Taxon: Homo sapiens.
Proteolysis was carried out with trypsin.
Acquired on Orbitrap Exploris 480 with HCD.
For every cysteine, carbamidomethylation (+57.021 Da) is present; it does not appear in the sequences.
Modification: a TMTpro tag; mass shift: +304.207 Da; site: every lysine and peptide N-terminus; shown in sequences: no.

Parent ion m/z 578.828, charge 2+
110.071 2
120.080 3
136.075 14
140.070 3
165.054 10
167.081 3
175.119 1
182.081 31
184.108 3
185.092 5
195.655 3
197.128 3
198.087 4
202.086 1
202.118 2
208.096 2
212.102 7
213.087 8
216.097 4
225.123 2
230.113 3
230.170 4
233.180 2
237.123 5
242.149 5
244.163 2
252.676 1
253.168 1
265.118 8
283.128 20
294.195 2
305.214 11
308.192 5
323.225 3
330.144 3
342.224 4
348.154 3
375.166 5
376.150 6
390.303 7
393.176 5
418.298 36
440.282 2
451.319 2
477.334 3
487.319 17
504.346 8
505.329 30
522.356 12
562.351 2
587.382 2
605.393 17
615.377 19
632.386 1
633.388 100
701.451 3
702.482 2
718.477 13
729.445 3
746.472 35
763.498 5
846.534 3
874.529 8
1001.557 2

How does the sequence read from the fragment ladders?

The precursor is at m/z 578.828, its charge is 2+, and its neutral mass is 1155.641 Da.

b series, N-terminal residue first, counted from a proton (1.007):
b1 418.298: +417.291 = L/I with the terminal +304.21
b2 505.329: +87.031 = S
b3 633.388: +128.059 = Q
b4 746.472: +113.084 = L/I
b5 874.529: +128.057 = Q
Last b -> MH+ - H2O (whole peptide): 264.11 = a gap that may be T + Y (this step gives no order)

So far the sequence reads LSQLQ{264.11}, with masses in place of the unread parts. Each L may be isoleucine.

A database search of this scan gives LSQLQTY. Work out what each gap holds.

264.11 = TY (calculated 264.111)
Its calculated mass is 1155.646 Da, and the precursor gives 1155.641.

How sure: 0.99
Peaks accounted for:
  182.081 y1
  283.128 y2
  418.298 b1
  505.329 b2
  633.388 b3
  746.472 b4
  874.529 b5
  265.118 y2-H2O
  393.176 y3-H2O
  487.319 b2-H2O
  615.377 b3-H2O
  729.445 b4-NH3
  390.303 a1
  477.334 a2
  605.393 a3
  718.477 a4
  846.534 a5
  198.087 int SQ-H2O
  202.118 int QT-CO
  212.102 int QT-H2O
  216.097 int SQ
  230.113 int QT
  242.149 int QL
  136.075 immonium Y
  305.214 cleaved tag